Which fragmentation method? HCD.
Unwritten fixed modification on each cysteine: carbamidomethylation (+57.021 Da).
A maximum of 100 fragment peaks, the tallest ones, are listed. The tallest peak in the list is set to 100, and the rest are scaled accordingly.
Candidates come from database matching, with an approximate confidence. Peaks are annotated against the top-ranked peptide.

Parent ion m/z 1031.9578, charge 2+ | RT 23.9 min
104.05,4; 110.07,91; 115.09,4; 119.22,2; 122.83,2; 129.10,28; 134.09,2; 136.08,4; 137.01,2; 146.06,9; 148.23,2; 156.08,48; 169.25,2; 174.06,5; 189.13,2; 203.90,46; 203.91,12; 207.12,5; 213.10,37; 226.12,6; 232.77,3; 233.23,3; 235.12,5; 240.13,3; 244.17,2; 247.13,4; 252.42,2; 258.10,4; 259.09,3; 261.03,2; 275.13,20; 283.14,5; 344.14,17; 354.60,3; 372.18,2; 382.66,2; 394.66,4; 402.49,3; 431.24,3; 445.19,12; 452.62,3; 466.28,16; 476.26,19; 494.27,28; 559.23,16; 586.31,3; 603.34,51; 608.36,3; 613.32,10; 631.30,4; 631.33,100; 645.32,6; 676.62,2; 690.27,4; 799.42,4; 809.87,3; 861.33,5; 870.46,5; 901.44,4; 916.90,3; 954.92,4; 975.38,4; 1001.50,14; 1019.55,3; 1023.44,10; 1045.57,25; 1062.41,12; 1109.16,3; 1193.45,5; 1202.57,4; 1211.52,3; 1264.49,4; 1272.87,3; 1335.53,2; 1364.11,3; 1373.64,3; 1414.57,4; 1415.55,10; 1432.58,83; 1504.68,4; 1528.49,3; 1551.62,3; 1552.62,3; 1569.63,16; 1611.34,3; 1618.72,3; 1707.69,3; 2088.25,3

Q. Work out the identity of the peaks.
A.
y1: 156.08
y2: 213.10
y3: 344.14
y4: 445.19
y5: 559.23
y6: 690.27
y8: 861.33
y9: 975.38
y10: 1062.41
y11: 1193.45
y12: 1264.49
y13: 1335.53
y14: 1432.58
y15: 1569.63
b5: 494.27
b6: 631.33
b8: 799.42
b9: 870.46
b10: 1001.50
b12: 1202.57
b14: 1373.64
b15: 1504.68
b16: 1618.72
b16++: 809.87
y14-H2O: 1414.57
y14-NH3: 1415.55
y15-H2O: 1551.62
y15-NH3: 1552.62
b5-H2O: 476.26
b6-H2O: 613.32
b18-H2O++: 916.90
a2: 115.09
a5: 466.28
a6: 603.34
prec-NH3++: 1023.44
internal HP-CO: 207.12
internal HP: 235.12
internal PAA: 240.13
internal HH-CO: 247.13
internal HH: 275.13
internal HHP: 372.18
imm(M): 104.05
imm(H): 110.07

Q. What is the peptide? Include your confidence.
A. AALTHHPAAMSNGNMNTMGH, firm

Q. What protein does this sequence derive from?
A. Cyclic AMP-responsive element-binding protein 5 (CREB5, Q02930), residues 238 to 257.

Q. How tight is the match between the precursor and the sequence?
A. The calculated m/z equals 1031.9538; accordingly, the error equals +3.8 ppm.

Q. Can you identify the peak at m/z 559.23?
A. m/z 559.23 is assigned as y5, that is, the last 5 residues (NTMGH), charge 1+.